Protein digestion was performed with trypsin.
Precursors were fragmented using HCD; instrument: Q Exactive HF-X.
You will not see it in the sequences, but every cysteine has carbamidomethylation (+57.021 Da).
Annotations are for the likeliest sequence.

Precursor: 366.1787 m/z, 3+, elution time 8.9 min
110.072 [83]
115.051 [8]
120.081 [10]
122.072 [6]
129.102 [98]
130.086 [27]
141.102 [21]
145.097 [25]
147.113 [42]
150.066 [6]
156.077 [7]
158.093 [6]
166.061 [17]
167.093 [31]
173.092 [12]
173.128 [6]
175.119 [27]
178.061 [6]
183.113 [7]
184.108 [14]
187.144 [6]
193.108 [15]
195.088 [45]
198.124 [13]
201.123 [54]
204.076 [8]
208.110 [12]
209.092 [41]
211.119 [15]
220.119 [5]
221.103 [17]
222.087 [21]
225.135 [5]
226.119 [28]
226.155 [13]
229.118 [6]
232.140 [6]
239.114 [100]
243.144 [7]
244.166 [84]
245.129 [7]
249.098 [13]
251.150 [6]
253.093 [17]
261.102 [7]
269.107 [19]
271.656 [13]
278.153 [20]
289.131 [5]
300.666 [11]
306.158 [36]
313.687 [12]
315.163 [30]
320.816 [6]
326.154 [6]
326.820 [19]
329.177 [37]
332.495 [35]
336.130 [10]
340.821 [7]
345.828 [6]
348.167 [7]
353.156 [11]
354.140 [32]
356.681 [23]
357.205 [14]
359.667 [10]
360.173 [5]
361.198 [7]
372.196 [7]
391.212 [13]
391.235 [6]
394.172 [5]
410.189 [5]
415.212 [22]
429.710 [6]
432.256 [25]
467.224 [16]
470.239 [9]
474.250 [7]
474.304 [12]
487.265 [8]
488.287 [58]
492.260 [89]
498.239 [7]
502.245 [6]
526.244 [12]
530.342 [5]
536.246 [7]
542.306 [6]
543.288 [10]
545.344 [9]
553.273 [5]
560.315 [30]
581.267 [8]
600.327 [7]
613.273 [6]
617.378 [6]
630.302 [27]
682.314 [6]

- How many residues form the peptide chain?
  9 residues in total.

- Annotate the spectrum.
  * 147.11 = y1
* 278.15 = y2
* 415.21 = y3
* 208.11 = y3++
* 630.30 = y5
* 372.20 = y6++
* 429.71 = y7++
* 498.24 = y8++
* 332.50 = y8+++
* 239.11 = b2
* 354.14 = b3
* 467.22 = b4
* 682.31 = b6
* 410.19 = b7++
* 129.10 = y1-H2O
* 130.09 = y1-NH3
* 526.24 = y4-NH3
* 613.27 = y5-NH3
* 221.10 = b2-H2O
* 336.13 = b3-H2O
* 536.25 = b5-H2O
* 211.12 = a2
* 360.17 = p-H2O+++
* 353.16 = int. SQH
* 110.07 = imm H

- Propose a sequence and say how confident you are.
  #1 THDLSQHMK (confidence 99%)